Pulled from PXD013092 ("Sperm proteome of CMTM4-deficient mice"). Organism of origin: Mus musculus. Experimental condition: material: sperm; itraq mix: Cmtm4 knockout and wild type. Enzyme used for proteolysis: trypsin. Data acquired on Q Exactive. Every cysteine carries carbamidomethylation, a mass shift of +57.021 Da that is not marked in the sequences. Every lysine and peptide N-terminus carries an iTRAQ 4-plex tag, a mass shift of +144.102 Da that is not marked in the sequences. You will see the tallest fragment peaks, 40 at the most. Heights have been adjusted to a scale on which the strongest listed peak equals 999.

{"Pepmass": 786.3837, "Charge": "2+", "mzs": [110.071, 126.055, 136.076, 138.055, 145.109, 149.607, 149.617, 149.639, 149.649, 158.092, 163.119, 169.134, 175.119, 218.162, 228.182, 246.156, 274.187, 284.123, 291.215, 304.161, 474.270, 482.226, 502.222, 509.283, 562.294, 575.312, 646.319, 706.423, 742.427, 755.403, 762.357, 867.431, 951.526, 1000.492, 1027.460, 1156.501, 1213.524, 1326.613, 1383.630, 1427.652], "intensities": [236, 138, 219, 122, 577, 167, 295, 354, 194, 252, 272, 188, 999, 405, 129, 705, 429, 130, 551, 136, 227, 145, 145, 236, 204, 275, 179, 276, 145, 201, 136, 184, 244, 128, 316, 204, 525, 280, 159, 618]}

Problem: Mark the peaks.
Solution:
175.119	y1 +R
562.294	y5
867.431	y8 +GFT
1027.460	y9 +C
1156.501	y10 +E
1213.524	y11 +G
246.156	b1 +T
762.357	b6
1326.613	b11
158.092	y1-NH3
646.319	y6-NH3
218.162	a1
145.109	intact tag

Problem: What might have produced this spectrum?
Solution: TLGECGFTSQTAR
Match confidence: 99%

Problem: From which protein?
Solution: Elongin-B (Elob, P62869), residues 56 to 68.

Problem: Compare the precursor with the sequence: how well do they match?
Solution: Using the theoretical m/z of 786.3838, one obtains an error of -0.2 ppm.

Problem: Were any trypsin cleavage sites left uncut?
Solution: It has none.